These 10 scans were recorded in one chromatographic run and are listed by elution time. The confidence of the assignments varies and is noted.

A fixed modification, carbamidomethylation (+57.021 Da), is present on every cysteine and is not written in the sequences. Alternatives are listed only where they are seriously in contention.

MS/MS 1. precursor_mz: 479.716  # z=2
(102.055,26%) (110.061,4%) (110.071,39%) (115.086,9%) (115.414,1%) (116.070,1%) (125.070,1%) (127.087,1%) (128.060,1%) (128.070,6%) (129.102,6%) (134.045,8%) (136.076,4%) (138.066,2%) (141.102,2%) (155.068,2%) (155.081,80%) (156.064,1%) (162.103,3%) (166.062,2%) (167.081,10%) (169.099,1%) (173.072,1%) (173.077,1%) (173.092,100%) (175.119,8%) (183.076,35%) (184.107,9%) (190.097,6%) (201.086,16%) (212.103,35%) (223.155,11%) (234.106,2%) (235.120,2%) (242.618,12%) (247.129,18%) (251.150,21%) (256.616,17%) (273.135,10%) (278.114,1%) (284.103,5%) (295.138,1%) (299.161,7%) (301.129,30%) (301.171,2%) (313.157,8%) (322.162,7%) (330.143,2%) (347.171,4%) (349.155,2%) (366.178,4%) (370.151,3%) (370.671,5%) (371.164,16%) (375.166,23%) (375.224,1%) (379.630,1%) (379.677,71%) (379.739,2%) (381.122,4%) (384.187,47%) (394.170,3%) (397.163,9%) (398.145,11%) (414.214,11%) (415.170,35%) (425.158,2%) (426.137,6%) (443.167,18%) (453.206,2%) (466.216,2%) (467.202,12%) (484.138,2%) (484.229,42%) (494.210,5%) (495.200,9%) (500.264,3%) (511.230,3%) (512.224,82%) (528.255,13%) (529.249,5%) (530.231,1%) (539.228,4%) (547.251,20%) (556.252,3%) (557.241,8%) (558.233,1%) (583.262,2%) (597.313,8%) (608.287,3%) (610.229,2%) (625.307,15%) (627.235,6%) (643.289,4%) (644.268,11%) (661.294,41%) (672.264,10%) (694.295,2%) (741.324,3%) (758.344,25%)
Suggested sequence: EAPNYHID (0.98)
Modified residues: none | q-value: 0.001 | Order not shown by the fragments: E1-A2
Ion assignments:
a(2)	173.092
internal-PNYH	512.224
y(6)++	379.677
y(3)	384.187
y(5)	661.294
Imm-H	110.071
internal-NYH	415.170
internal-PN	212.103
b(2)-H2O	183.076
internal-YH	301.129
a(1)	102.055
y(6)	758.344
internal-PNY	375.166
internal-HI	251.150
y(4)	547.251
y(2)	247.129
b(2)	201.086
y(6)-NH3++	371.164
internal-PNYHI	625.307
internal-NYHI	528.255
internal-HI-CO	223.155
y(5)-NH3	644.268
internal-YHI	414.214
internal-YH-CO	273.135
internal-PN-CO	184.107
y(1)	134.045
y(6)-H2O++	370.671
y(5)-H2O	643.289
Imm-Y	136.076
y(3)-H2O	366.178
b(4)-H2O	394.170
y(6)-NH3	741.324
internal-AP-CO	141.102
b(6)-H2O	694.295
internal-NY	278.114
internal-AP	169.099

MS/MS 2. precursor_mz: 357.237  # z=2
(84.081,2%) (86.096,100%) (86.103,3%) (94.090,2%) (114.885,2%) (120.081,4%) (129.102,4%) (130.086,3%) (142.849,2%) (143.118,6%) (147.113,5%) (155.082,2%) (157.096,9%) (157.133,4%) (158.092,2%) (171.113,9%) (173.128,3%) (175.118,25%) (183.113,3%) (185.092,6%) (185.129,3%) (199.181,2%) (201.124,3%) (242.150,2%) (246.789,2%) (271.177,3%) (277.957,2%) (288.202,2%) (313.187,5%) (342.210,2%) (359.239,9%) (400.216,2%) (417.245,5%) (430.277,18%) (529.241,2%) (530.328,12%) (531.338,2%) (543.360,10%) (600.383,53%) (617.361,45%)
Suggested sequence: IGLAAIR (0.98)
Modified residues: none | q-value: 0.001 | Order not shown by the fragments: none
Ion assignments:
Imm-L/I	86.096
y(6)	600.383
y(1)	175.118
y(4)	430.277
y(5)	543.360
b(2)	171.113
y(3)	359.239
a(2)	143.118
internal-GLAA	313.187
internal-LA-CO	157.133
internal-LA	185.129
y(2)-NH3	271.177
y(1)-NH3	158.092
y(3)-NH3	342.210
y(2)	288.202
internal-GLA	242.150

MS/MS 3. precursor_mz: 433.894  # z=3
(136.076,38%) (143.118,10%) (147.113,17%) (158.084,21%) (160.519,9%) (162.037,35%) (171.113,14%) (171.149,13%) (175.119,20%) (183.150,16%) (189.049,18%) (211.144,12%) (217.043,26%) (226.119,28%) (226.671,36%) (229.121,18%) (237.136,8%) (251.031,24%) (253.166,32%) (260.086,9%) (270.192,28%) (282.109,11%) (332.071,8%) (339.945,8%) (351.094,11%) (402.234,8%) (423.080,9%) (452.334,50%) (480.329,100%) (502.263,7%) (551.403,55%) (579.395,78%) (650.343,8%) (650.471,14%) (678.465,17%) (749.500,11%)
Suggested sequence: none found

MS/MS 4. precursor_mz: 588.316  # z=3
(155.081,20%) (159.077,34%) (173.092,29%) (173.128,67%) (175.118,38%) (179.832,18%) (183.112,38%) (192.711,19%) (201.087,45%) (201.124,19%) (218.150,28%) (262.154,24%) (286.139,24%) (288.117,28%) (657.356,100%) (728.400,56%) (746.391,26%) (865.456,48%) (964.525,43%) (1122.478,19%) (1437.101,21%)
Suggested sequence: LSAELDAVVHAPDVQAK (0.90)
Modified residues: none | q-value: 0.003 | Order not shown by the fragments: L1-S2, E4-V8, P12-Q15, A16-K17
Ion assignments:
y(6)	657.356
a(2)	173.128
y(7)	728.400
y(8)	865.456
internal-AE	201.087
y(9)	964.525
b(2)-H2O	183.112
internal-SA	159.077
internal-AE-CO	173.092
y(2)	218.150
y(14)++	746.391
internal-DAV	286.139
b(2)	201.124

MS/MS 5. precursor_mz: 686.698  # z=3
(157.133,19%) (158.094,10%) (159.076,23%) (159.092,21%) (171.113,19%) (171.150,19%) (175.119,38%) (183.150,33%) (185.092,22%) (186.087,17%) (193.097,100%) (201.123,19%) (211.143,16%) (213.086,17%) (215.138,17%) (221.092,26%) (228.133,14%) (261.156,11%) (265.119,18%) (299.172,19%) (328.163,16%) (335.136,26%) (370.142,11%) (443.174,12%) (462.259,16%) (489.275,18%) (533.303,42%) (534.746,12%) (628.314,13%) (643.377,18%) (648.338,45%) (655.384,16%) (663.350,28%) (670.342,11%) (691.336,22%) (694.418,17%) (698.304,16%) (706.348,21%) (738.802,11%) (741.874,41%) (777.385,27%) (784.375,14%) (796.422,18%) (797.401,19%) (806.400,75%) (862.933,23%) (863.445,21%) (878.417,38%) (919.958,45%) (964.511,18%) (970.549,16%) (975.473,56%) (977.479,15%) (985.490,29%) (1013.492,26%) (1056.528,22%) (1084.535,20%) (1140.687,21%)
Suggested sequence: no reliable match

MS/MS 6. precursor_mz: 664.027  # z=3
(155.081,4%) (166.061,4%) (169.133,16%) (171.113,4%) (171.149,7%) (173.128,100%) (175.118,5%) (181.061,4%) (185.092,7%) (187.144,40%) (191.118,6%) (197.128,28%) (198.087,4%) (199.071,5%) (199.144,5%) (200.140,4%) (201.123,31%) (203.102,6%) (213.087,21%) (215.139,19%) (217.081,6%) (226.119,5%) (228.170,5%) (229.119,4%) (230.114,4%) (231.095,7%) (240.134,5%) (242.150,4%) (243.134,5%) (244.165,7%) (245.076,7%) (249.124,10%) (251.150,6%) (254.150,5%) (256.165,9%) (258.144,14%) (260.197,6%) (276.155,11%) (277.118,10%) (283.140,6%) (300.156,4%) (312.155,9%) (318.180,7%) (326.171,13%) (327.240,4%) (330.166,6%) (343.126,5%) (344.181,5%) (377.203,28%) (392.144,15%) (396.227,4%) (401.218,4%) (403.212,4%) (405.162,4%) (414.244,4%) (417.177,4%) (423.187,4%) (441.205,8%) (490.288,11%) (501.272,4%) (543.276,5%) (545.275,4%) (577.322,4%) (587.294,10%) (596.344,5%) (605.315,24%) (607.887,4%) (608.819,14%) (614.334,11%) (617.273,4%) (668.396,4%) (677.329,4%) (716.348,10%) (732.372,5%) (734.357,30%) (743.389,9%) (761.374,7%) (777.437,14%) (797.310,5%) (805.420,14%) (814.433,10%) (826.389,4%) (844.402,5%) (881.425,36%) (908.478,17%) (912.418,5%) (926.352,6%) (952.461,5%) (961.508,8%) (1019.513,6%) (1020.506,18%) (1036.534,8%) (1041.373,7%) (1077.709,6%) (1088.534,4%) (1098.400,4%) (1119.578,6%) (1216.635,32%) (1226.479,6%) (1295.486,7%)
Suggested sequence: LTELGFIPVGGTPEEFRK (0.85)
Modified residues: none | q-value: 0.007 | Order not shown by the fragments: L1-T2, L4-I7, G10-T12, P13-K18
Ion assignments:
a(2)	187.144
y(11)	1216.635
b(2)-H2O	197.128
b(2)	215.139
y(9)	1020.506
y(11)++	608.819
y(6)	805.420
b(3)-H2O	326.171
y(10)	1119.578
b(3)	344.181
y(6)++	403.212

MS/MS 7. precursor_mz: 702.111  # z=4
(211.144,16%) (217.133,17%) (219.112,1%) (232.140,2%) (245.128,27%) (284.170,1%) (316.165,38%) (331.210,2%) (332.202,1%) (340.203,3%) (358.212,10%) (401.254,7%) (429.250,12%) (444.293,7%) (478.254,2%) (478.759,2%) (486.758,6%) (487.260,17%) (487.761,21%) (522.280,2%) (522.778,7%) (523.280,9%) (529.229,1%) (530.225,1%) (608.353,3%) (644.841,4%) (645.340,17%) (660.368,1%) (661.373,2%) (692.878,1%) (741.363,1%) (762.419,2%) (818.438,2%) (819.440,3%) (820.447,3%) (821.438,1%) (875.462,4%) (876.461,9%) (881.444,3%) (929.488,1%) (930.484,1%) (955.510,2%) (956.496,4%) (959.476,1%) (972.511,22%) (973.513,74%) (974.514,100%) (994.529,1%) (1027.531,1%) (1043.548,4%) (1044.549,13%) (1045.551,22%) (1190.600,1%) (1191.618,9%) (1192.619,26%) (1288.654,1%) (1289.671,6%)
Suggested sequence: FGPVWATSHLGDETISLIGTDPINHK (0.60)
Ion assignments:
y(8)	881.444
y(5)	608.353
y(2)	284.170
y(9)	994.529
b(7)-H2O	741.363

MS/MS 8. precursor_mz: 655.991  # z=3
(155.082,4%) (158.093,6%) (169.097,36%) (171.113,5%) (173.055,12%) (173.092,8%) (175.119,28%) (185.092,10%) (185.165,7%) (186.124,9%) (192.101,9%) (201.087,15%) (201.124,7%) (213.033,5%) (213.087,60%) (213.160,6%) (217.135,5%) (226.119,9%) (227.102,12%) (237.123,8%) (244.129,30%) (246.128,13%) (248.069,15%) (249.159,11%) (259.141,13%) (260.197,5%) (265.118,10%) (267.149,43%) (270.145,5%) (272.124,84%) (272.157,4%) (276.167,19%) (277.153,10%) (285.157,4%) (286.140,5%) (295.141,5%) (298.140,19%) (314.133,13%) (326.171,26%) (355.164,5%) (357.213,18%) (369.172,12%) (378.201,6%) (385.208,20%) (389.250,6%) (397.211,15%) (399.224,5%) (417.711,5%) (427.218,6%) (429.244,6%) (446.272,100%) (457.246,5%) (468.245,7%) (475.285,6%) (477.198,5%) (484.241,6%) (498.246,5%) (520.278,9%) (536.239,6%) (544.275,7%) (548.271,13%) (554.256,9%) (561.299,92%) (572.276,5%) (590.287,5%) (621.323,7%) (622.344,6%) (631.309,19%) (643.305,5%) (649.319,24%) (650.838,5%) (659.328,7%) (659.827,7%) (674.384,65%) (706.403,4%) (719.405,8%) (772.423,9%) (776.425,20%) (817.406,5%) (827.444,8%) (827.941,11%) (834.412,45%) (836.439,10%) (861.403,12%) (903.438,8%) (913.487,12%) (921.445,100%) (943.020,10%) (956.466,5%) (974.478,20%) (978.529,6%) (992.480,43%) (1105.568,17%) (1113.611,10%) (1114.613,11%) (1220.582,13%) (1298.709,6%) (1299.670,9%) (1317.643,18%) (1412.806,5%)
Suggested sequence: none found

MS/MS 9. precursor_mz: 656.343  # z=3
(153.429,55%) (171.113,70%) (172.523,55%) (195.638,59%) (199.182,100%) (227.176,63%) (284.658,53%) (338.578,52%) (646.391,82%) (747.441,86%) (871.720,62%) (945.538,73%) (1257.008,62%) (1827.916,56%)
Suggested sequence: LLFSDMTVDPTTGSITLR (0.60)
Ion assignments:
a(2)	199.182
y(7)	747.441
y(6)	646.391
y(9)	945.538
b(2)	227.176

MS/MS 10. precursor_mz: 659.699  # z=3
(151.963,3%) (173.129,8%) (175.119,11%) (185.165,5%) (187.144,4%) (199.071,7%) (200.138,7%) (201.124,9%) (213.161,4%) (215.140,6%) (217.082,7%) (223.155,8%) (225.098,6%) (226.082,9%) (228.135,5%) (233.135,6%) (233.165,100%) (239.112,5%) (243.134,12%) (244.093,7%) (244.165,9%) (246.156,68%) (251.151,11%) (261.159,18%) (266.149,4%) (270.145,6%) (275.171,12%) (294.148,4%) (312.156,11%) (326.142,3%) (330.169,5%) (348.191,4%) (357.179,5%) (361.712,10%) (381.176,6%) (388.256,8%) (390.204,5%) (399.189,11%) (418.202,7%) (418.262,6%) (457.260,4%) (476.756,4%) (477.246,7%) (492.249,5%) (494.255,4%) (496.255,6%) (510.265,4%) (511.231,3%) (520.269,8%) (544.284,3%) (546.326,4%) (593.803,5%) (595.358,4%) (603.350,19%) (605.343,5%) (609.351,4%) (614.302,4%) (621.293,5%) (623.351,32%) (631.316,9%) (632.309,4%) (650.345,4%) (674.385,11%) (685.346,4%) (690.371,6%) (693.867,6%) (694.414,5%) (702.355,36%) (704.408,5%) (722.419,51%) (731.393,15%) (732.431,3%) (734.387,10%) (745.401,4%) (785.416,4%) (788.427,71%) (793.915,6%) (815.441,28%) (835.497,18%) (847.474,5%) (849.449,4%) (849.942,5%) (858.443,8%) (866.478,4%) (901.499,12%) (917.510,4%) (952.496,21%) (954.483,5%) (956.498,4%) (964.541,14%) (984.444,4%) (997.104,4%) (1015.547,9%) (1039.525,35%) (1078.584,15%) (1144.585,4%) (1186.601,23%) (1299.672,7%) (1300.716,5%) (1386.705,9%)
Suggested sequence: THPAVDILVNNLGIFEPK (0.25)
Ion assignments:
b(7)	734.387
y(2)	244.165
b(16)-H2O++	858.443
y(4)	520.269
y(6)	690.371
b(6)	621.293
b(8)	847.474
b(2)	239.112
y(8)	917.510
Another precursor seems to contribute: HLGTTIVIENLGGAGGTIGAK, charge 3, m/z 660.37; its peaks: b(2) 251.151, y(3) 275.171, y(4) 388.256, b(5) 510.265, y(6) 546.326, b(6) 623.351, y(8) 674.385, b(7) 722.419, y(10) 788.427, b(8) 835.497, b(9) 964.541, y(12) 1015.547, b(10) 1078.584, y(13) 1144.585

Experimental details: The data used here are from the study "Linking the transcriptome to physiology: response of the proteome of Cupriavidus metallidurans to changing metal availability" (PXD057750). The sample was sourced from Cupriavidus metallidurans CH34. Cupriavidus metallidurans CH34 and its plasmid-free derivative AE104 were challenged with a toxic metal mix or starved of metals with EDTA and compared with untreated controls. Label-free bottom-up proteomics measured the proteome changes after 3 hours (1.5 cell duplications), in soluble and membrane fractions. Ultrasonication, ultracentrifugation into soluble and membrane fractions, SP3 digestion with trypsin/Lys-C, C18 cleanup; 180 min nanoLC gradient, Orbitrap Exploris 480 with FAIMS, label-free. Sample details: medium: Tris-buffered mineral salt medium with sodium gluconate. Proteins were proteolysed with trypsin. Mass spectrometer Orbitrap Exploris 480, fragmentation HCD.